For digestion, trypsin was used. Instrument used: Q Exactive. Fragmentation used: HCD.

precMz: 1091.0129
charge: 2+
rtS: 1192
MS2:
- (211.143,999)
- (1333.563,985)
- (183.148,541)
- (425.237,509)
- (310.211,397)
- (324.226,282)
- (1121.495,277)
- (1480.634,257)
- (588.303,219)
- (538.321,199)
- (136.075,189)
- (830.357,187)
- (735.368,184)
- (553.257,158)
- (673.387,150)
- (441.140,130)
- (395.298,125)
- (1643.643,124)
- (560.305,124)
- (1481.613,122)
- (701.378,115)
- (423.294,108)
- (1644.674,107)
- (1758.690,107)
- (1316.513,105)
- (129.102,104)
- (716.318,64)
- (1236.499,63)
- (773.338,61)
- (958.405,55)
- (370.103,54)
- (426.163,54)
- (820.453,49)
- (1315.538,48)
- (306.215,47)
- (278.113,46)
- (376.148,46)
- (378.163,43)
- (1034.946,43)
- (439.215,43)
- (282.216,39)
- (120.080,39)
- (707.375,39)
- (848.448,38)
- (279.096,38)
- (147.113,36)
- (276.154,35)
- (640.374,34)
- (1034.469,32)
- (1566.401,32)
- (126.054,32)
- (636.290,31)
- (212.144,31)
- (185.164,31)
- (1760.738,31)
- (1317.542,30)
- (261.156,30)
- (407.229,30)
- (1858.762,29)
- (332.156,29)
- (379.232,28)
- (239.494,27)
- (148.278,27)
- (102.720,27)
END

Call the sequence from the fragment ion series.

Converting the precursor at m/z 1091.0129 (2+) to neutral mass gives 2180.011 Da.

The y-ion series, read from the C-terminus, with a start of 19.018 (water plus a proton):
y1 147.113: +128.095 = K
y2 276.154: +129.041 = E
y3 439.215: +163.061 = Y
y4 553.257: +114.042 = N
y5 716.318: +163.061 = Y
y6 773.338: +57.020 = G
y7 830.357: +57.019 = G
y8 958.405: +128.048 = Q
y10 1236.499: +278.094 = maybe D + Y, or F + M, or M + M(+15.99); order not shown
y11 1333.563: +97.064 = P
y12 1480.634: +147.071 = F
Step from the final y ion to the whole peptide (MH+): 700.38 = unidentified residues

b series, N-terminal end first, starting from the mass of a proton (1.007):
b2 211.143: +210.136 = maybe L/I + P; order not shown
b3 324.226: +113.083 = L/I
b4 423.294: +99.068 = V
b5 538.321: +115.027 = D
b6 701.378: +163.057 = Y
b7 848.448: +147.070 = F

Result: [gap 210.136]LVDYFP[gap 278.094]QGGYNYEK, incomplete where a mass is shown. L is written for L/I.

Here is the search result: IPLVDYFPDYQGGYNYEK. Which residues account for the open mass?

210.136 = IP (calculated 210.137)
278.094 = DY (calculated 278.090)
Whole peptide: calculated 2180.010 Da, measured 2180.011.

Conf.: 99%
Explained peaks: y1 +K (147.113) | y2 +E (276.154) | y3 +Y (439.215) | y4 +N (553.257) | y5 +Y (716.318) | y6 +G (773.338) | y7 +G (830.357) | y8 +Q (958.405) | y9 +Y (1121.495) | y10 +D (1236.499) | y11 +P (1333.563) | y12 +F (1480.634) | y14 +DY (1758.690) | y17^2 +PLV (1034.469) | b2 +IP (211.143) | b3 +L (324.226) | b4 +V (423.294) | b5 +D (538.321) | b6 +Y (701.378) | b7 +F (848.448) | y1-H2O (129.102) | y11-H2O (1315.538) | y11-NH3 (1316.513) | b3-H2O (306.215) | a2 (183.148) | a4 (395.298) | a6 (673.387) | a7 (820.453) | int. YN (278.113) | int. DY (279.096) | int. PLV (310.211) | int. PDY (376.148) | int. VDY (378.163) | int. PLVD (425.237) | int. DYF (426.163) | int. PLVDY (588.303) | int. PLVDYF (735.368) | imm. F (120.080) | imm. Y (136.075) | b2 isotope (212.144)